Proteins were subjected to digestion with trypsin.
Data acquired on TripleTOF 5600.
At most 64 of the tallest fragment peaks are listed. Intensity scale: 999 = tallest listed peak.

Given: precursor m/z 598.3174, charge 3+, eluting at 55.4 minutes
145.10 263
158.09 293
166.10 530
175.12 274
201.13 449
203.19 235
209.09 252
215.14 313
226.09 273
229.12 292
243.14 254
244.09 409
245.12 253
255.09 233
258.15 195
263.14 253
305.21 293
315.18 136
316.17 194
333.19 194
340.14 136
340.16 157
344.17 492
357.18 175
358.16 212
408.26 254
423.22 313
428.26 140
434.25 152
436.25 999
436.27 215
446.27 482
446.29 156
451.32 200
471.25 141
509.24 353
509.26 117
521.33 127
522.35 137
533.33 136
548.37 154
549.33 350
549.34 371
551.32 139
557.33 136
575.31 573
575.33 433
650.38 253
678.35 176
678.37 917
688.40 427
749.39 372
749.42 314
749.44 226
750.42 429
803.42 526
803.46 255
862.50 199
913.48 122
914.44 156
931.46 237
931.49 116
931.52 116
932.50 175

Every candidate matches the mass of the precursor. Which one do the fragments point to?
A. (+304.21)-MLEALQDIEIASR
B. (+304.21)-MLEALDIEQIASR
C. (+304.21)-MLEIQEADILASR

A
The b and y ion matches total 12 for A, 9 for B and 6 for C.

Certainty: 0.99
Annotated peaks: b1 at 436.25; b3 at 678.37; y5 at 575.31; y7 at 803.42; y4 at 446.27; y6 at 688.40; b2 at 549.34; b4 at 749.42; y1-NH3 at 158.09; y1 at 175.12; a1 at 408.26; y2-NH3 at 245.12; a3 at 650.38; int(DIE) at 358.16; b5 at 862.50; y3 at 333.19; y4-H2O at 428.26; y3-H2O at 315.18; y8-H2O at 913.48; y8 at 931.49